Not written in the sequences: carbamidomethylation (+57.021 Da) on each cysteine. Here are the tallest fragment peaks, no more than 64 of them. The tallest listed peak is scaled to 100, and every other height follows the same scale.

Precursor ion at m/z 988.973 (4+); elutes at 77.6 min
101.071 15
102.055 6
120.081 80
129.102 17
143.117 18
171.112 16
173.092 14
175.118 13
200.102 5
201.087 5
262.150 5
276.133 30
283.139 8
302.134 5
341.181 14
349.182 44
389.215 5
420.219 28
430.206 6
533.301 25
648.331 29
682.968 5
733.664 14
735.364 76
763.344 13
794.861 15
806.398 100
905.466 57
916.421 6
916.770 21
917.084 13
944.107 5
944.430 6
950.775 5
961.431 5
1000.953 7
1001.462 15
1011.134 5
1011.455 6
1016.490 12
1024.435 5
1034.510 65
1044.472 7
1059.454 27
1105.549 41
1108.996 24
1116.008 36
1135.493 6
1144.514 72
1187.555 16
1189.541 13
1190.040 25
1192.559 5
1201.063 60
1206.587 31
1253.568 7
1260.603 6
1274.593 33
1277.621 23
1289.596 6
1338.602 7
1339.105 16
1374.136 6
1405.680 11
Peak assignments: imm Q (101.071), imm E (102.055), imm F (120.081), a2 (143.117), b2 (171.112), int(AT) (173.092), y1 (175.118), int(QA) (200.102), int(EA) (201.087), y2 (262.150), int(FQ) (276.133), int(TAE) (302.134), int(PDK) (341.181), y3 (349.182), int(LFQ) (389.215), y4 (420.219), y5 (533.301), y6 (648.331), y7 (735.364), b21(3+) (763.344), b14(2+) (794.861), y8 (806.398), y9 (905.466), b25(3+) (916.421), b18(2+) (1000.953), b18(2+) iso1 (1001.462), y10-H2O (1016.490), y10 (1034.510), b19(2+) (1044.472), y11 (1105.549), b20(2+) (1108.996), b21-H2O(2+) (1135.493), b21(2+) (1144.514), b22-NH3(2+) (1192.559), b22(2+) (1201.063), y12 (1206.587), y13-NH3 (1260.603), b23(2+) (1274.593), y13 (1277.621), b24(2+) (1338.602), b24(2+) iso1 (1339.105), b25(2+) (1374.136), y14 (1405.680)
Leading candidate: GIPDKSEDTEWSSRPSEVSEALFQATAEVASDLASSR
Confidence: near certain, 99%
Next best: none close
Modified residues: none; Explained intensity: 81%; Protein: Centrosome-associated protein ALMS1 (ALMS1, Q8TCU4); Protein positions: 256-292; Organism: Homo sapiens

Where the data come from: The sample under study is from Homo sapiens. Sample details: material: ejaculated spermatozoa. The peptides result from digestion with trypsin. Fragmented using HCD.